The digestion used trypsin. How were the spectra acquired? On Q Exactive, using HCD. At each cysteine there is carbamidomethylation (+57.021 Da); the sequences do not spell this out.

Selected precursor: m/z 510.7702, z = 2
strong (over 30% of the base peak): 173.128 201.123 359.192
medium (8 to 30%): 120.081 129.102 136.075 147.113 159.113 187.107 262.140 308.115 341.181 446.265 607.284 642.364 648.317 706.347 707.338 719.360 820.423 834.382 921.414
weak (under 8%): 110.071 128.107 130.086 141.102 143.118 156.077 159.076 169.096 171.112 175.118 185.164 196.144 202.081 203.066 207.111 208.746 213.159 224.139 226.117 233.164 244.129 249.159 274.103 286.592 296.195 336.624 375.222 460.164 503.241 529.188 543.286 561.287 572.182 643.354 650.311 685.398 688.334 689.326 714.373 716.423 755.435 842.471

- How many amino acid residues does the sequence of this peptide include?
  A total of 10 residues.

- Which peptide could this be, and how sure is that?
  TVIGFGSPN(+0.98)K (0.99)

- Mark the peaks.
  173.128 (a(2)+); 201.123 (b(2)+); 359.192 (y(3)+); 120.081 (immonium F); 707.338 (y(7)+); 129.102 (y(1)-H2O+); 820.423 (y(8)+); 262.140 (y(2)+); 147.113 (y(1)+); 341.181 (y(3)-H2O+); 130.086 (y(1)-NH3+); 296.195 (b(3)-H2O+); 185.164 (internal-VI-CO); 503.241 (y(5)+); 650.311 (y(6)+); 244.129 (y(2)-H2O+); 171.112 (internal-IG); 689.326 (y(7)-H2O+); 143.118 (internal-IG-CO); 213.159 (internal-VI)

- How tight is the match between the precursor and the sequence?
  -2.9 ppm, based on a calculated m/z of 510.7717.

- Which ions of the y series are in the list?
  y1, y2, y3, y5, y6, y7 and y8.